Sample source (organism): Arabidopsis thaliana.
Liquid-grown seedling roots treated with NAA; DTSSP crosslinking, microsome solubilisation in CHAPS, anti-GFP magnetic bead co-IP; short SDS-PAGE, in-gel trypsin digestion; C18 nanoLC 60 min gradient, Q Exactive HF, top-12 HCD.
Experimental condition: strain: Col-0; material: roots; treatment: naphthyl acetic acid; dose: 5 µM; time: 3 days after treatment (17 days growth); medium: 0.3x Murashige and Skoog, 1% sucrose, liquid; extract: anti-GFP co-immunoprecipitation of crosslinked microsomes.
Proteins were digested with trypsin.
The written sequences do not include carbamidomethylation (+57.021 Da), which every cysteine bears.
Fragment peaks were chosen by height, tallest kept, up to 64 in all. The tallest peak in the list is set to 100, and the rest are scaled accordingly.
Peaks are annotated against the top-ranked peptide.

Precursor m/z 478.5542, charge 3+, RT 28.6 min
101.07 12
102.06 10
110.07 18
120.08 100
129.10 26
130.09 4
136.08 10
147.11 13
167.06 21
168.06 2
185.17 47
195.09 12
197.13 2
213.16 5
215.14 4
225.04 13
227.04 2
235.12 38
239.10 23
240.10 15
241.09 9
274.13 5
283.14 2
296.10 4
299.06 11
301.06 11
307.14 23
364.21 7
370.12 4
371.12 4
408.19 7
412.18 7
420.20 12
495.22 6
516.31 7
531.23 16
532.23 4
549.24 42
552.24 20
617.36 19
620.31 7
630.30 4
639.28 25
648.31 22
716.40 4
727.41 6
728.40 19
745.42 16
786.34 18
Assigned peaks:
Q immonium	101.07
E immonium	102.06
H immonium	110.07
F immonium	120.08
y1-H2O	129.10
y1-NH3	130.09
y1	147.11
b2	235.12
b3-H2O	274.13
internal PGQ	283.14
y2	307.14
y3	408.19
internal PGQE	412.18
b4	420.20
y4	495.22
b5-H2O	531.23
b5	549.24
y5	552.24
a6	620.31
b6-H2O	630.30
y6	639.28
b6	648.31
y7	786.34
Assignment: HPGQEVFSGSTCK
Assignment confidence: 99%
Lower-ranked matches: none found
Modified residues: only the fixed ones
Chemical formula: C60H92N18O21S
Calculated monoisotopic mass: 1432.6405 Da
Precursor error: +0.2 ppm
Intensity explained: 61%
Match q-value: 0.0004